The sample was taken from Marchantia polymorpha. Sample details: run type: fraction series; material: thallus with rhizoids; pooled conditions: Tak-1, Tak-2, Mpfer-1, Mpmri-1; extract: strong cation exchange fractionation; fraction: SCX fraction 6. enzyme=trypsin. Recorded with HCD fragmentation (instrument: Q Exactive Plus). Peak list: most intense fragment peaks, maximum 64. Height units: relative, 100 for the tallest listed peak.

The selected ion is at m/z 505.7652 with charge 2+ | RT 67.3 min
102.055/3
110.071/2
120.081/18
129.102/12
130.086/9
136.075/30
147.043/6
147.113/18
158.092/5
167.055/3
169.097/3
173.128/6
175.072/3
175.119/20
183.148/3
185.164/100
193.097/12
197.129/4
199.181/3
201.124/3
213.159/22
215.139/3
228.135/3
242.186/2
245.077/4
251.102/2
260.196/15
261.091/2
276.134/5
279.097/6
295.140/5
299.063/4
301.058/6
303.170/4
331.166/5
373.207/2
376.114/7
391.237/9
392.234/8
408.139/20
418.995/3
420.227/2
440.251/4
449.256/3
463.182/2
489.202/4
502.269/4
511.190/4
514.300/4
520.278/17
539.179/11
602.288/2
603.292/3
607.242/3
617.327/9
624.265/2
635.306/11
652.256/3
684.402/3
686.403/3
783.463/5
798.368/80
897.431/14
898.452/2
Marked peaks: y1 at 147.11, y2 at 260.20, y3 at 391.24, y4 at 520.28, y5 at 635.31, y6 at 798.37, y7 at 897.43, b2 at 213.16, y1-H2O at 129.10, y1-NH3 at 130.09, y2-H2O at 242.19, y4-H2O at 502.27, a2 at 185.16, DE internal at 245.08, YD-CO internal at 251.10, EM internal at 261.09, YD internal at 279.10, DEM internal at 376.11, YDE internal at 408.14, DEML internal at 489.20, YDEM internal at 539.18, imm(E) at 102.06, imm(Y) at 136.08
Best match: LVYDEMLK
Confidence in the match: secure, 99%
Mass error: +0.4 ppm | Bond coverage: 7 of 7 | Observed mass: 1009.516 Da | Residues the ladder does not order: none